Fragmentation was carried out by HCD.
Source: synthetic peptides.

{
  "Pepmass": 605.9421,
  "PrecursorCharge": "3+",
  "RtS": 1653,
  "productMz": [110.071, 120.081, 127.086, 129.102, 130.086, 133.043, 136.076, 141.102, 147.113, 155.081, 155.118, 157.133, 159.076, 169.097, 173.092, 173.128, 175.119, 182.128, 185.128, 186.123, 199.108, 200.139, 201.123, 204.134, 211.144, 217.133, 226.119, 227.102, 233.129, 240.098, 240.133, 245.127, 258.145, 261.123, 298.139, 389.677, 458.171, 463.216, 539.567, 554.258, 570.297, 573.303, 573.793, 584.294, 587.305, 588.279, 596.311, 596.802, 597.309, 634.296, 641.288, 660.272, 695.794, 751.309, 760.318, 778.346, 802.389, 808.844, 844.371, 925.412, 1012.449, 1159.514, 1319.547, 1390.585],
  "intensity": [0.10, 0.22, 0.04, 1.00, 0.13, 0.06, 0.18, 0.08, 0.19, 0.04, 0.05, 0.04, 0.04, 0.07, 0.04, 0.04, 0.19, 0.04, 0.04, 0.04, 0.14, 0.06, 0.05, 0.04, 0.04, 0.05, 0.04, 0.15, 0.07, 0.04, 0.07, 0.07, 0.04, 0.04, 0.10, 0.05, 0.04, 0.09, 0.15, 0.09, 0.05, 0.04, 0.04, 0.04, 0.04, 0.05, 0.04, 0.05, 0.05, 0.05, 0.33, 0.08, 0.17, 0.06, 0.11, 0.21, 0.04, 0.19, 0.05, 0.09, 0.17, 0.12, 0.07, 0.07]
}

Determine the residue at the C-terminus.
Arginine (R)

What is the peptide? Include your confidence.
KAPEAC[+57.0215]FSFHSSYER
Chance of being right: 99%

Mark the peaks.
Imm-H (110.071), Imm-F (120.081), Imm-C(cam) (133.043), Imm-Y (136.076), AP-CO internal (141.102), AP internal (169.097), y1 (175.119), b2-H2O (182.128), PE-CO internal (199.108), b2 (200.139), PE internal (227.102), b5-H2O++ (240.133), APE internal (298.139), y6++ (389.677), PEAC[+57.0215] internal (458.171), y7++ (463.216), y13+++ (539.567), y4 (554.258), y5 (641.288), y10++ (660.272), y11++ (695.794), y12-H2O++ (751.309), y12++ (760.318), y6 (778.346), y13++ (808.844), y14++ (844.371), y7 (925.412), y8 (1012.449), y9 (1159.514), y10 (1319.547), y11 (1390.585)